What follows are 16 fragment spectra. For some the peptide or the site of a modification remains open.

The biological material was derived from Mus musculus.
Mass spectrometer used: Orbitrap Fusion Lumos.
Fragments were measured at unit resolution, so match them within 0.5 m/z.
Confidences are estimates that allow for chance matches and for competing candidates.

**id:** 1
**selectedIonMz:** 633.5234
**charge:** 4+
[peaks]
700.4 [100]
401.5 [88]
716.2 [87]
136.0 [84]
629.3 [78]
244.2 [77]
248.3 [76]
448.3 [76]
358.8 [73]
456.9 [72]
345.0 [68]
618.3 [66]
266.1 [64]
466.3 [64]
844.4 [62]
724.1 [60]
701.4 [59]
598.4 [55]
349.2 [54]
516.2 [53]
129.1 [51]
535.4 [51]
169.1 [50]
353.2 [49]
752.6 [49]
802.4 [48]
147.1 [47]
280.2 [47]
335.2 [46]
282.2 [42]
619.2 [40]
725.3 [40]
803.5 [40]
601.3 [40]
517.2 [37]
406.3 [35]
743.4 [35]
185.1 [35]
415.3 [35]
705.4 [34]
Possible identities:
- KHS(ph)PGEITGPGGHFMT(ph)SDSSLTK (prob. 45%)
- KHS(ph)PGEITGPGGHFMTS(ph)DSSLTK (prob. 40%)
- KHS(ph)PGEITGPGGHFMTSDS(ph)SLTK (prob. 5%)
Too few site-determining ions to place the modification firmly.
Protein: Microtubule-associated protein 1A (Map1a, Q9QYR6) | Taxon: Mus musculus
Peak identities under the best match: y1-H2O = 129.1; y1 = 147.1; y2 = 248.3; b2 = 266.1; b3-H3PO4 = 335.2; b6^2+ = 358.8; y4 = 448.3; y5 = 535.4; b6-H3PO4 or y11-H3PO4^2+ = 618.3; prec-H2O^4+ = 629.3; b6 = 716.2

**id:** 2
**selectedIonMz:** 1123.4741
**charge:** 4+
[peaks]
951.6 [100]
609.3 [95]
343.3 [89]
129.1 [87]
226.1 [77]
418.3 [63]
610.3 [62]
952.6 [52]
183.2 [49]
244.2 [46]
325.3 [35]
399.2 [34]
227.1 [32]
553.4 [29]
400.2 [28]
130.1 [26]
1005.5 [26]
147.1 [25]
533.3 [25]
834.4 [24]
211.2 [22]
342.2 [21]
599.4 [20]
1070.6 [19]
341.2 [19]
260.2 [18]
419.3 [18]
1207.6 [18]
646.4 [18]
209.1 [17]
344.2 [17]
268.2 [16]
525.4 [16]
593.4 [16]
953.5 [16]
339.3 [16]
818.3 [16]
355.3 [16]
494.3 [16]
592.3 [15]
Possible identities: none found

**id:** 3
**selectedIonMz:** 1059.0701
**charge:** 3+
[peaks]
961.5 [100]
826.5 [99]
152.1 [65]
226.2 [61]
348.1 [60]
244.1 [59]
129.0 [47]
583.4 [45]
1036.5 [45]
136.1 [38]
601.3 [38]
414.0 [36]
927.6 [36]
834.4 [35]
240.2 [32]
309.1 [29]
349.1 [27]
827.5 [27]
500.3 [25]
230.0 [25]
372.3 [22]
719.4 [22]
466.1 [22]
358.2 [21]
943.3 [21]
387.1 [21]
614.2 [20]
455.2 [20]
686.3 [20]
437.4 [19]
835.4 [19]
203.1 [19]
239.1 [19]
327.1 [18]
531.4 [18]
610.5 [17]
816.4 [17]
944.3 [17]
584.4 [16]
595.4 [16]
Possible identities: unidentified

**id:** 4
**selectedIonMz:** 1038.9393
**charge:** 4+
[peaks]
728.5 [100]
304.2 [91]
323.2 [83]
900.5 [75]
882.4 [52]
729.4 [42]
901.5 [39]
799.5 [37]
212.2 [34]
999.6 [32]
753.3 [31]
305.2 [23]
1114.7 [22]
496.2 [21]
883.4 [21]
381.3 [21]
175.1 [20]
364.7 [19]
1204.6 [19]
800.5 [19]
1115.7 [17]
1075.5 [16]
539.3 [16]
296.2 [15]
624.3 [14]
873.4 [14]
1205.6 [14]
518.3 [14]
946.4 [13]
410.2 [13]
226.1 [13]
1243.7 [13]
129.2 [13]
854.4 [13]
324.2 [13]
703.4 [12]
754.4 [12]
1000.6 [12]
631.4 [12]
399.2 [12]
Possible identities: not identified

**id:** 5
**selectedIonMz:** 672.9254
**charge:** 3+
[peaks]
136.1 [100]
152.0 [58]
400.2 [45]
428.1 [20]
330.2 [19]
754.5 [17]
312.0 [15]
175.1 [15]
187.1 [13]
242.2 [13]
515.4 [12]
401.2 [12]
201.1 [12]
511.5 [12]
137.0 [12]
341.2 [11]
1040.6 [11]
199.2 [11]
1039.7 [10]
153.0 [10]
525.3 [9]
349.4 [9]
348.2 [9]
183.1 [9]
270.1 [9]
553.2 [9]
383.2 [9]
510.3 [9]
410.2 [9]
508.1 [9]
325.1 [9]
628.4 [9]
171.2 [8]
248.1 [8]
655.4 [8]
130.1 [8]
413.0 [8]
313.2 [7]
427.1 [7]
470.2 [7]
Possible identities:
- SS(ph)LAETLDS(ph)TGS(ph)LDPQR (prob. 25%)
- SS(ph)LAET(ph)LDSTGS(ph)LDPQR (prob. 15%)
- S(ph)SLAETLDS(ph)TGS(ph)LDPQR (prob. 15%)
- S(ph)SLAET(ph)LDSTGS(ph)LDPQR (prob. 15%)
Too few site-determining ions to place the modification firmly.
Peak identities under the best match: y2^2+ = 152.0; y1 = 175.1; b3-H3PO4 = 270.1; b4-H3PO4 = 341.2; y6-H3PO4^2+ = 349.4; y3-NH3 = 383.2; y3 = 400.2; y3 iso1 = 401.2; y7^2+ = 427.1; b5-H3PO4 = 470.2; y4 = 515.4; y5 = 628.4; y7-H3PO4 = 754.5

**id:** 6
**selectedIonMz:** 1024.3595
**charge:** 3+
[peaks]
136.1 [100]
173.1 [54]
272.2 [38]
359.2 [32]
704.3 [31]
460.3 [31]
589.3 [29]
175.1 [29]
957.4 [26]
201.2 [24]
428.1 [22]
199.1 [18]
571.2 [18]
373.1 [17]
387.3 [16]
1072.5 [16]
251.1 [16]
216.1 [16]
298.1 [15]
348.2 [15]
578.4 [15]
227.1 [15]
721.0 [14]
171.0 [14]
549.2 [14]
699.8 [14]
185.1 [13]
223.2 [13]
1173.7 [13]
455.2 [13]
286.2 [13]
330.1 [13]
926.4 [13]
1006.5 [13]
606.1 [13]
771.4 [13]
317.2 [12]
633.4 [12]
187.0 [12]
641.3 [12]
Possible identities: no confident match

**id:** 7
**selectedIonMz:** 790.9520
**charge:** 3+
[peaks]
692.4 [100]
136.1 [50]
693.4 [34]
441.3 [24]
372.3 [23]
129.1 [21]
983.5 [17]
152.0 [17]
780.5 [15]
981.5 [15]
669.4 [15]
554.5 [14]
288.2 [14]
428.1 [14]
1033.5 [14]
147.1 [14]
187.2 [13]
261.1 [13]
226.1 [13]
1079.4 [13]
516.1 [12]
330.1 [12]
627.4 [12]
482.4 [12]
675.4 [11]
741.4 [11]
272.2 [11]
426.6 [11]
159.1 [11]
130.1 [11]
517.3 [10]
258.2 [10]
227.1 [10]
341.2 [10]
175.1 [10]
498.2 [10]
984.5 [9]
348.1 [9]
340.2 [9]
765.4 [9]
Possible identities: no confident match

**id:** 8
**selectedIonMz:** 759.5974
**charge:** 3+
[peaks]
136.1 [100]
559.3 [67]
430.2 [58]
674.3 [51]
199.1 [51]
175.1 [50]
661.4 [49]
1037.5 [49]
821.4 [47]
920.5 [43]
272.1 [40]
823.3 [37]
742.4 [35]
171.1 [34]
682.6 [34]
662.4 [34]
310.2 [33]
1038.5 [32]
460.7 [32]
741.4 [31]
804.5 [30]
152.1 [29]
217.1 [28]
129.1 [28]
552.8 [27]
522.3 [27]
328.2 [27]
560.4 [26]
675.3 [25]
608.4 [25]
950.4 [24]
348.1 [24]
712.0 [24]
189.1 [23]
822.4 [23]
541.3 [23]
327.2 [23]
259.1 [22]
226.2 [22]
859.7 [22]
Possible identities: unidentified

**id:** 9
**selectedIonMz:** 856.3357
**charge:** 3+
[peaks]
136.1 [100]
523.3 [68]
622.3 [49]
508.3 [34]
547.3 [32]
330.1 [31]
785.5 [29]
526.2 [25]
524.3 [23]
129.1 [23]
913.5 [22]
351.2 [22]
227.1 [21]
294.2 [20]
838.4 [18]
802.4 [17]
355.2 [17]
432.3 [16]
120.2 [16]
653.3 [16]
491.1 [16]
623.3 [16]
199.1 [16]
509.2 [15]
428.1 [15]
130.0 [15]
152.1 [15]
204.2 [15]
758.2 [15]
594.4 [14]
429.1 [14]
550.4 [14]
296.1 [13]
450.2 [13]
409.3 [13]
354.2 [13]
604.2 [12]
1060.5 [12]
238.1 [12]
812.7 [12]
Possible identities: no peptide assigned

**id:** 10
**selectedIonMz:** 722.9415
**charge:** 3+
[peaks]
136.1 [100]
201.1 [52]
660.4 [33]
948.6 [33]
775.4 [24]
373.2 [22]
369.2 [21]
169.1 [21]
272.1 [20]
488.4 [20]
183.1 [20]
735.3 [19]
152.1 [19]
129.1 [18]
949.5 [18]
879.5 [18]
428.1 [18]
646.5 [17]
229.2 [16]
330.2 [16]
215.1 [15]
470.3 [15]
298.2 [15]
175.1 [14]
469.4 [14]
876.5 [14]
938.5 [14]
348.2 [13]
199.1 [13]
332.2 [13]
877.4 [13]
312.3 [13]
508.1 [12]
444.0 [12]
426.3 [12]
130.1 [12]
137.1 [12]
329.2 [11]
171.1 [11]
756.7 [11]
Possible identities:
- EVVDTLS(ph)NGS(ph)ETDGDDTPR (prob. 50%)
- EVVDT(ph)LS(ph)NGSETDGDDTPR (prob. 20%)
- EVVDT(ph)LSNGS(ph)ETDGDDTPR (prob. 15%)
- EVVDTLS(ph)NGSET(ph)DGDDTPR (prob. 5%)
Too few site-determining ions to place the modification firmly.
Protein: Trafficking protein particle complex subunit 12 (Trappc12, Q8K2L8) | Taxon: Mus musculus
Peak identities under the best match: y1 = 175.1; a2 = 201.1; b2 = 229.2; y2 = 272.1; y3 = 373.2; y4 = 488.4; b11^2+ = 646.5; y6 = 660.4; y7 = 775.4; y8 = 876.5; b8 = 938.5; b17^2+ = 948.6

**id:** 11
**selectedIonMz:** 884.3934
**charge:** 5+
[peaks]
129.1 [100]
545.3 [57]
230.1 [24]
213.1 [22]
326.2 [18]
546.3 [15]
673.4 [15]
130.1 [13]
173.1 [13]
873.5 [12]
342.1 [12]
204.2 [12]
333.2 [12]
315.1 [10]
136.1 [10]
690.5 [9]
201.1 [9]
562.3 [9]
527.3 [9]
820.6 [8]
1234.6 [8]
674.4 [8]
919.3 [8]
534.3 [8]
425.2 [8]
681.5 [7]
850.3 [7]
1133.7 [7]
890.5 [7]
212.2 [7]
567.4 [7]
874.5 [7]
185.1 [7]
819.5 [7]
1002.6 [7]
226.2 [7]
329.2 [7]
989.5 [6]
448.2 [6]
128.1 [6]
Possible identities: no confident match

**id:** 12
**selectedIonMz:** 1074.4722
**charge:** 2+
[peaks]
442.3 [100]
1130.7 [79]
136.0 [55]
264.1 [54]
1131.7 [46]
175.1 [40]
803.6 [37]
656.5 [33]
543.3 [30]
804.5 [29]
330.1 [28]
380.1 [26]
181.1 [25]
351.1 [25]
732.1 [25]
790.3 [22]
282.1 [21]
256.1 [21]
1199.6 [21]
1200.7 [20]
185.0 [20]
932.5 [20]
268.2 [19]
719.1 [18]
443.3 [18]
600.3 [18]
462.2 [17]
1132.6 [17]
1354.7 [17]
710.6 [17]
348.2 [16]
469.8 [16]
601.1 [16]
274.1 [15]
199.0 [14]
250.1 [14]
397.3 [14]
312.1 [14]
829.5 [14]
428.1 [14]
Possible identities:
- DSAPTT(ph)PTS(ph)PTEFLTPGLR (prob. 70%)
- DSAPT(ph)TPTS(ph)PTEFLTPGLR (prob. 15%)
Too few site-determining ions to place the modification firmly.
Protein: Sacsin (Sacs, Q9JLC8) | Taxon: Mus musculus
Peak identities under the best match: y1 or a2 = 175.1; b2-H2O = 185.0; b3-H2O = 256.1; b3 = 274.1; y4 = 442.3; y4 iso1 = 443.3; y5 = 543.3; y11-H3PO4^2+ = 600.3; y6 = 656.5; y7 = 803.6; y8 = 932.5; y10 = 1130.7; y10 iso1 = 1131.7; y11-H3PO4 = 1199.6

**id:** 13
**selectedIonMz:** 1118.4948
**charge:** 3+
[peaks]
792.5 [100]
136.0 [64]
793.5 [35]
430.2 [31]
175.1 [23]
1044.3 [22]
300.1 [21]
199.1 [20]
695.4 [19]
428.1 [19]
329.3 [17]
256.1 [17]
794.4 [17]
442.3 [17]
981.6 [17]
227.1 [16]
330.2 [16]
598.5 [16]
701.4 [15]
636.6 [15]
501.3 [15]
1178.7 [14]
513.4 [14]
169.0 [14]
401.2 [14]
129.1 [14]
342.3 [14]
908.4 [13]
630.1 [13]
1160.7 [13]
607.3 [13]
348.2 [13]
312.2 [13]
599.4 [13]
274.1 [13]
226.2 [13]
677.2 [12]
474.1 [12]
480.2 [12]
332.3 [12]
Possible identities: unidentified

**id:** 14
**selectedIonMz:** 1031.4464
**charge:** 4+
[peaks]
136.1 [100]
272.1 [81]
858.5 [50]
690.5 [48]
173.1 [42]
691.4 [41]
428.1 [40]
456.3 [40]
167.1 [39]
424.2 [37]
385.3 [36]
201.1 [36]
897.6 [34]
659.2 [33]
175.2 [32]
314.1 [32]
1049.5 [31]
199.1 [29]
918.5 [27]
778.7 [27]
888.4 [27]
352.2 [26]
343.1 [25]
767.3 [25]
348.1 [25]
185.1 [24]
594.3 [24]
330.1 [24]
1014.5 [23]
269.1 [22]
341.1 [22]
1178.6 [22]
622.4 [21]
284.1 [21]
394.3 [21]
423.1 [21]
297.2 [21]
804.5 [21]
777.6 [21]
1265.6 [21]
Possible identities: unassigned

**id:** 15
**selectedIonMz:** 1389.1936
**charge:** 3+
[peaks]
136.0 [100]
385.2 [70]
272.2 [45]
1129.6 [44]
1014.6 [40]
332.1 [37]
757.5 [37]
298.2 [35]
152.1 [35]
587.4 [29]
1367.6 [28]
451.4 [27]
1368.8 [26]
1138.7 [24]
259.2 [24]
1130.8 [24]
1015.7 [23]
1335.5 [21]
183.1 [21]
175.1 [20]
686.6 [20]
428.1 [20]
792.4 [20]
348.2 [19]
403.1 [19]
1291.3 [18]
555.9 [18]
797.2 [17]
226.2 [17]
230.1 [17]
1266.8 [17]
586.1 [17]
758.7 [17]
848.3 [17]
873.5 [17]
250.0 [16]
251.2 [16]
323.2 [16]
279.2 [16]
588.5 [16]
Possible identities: unknown

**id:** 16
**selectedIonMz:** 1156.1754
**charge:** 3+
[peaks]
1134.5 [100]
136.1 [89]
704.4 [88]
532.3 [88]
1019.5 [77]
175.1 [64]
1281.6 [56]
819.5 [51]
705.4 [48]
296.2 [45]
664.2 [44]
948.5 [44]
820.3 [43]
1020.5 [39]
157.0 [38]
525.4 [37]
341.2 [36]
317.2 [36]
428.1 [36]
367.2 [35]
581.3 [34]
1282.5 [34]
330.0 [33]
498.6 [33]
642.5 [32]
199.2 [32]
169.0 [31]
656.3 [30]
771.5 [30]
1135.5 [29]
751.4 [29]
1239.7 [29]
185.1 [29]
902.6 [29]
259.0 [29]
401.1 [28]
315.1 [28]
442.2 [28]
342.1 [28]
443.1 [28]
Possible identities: unknown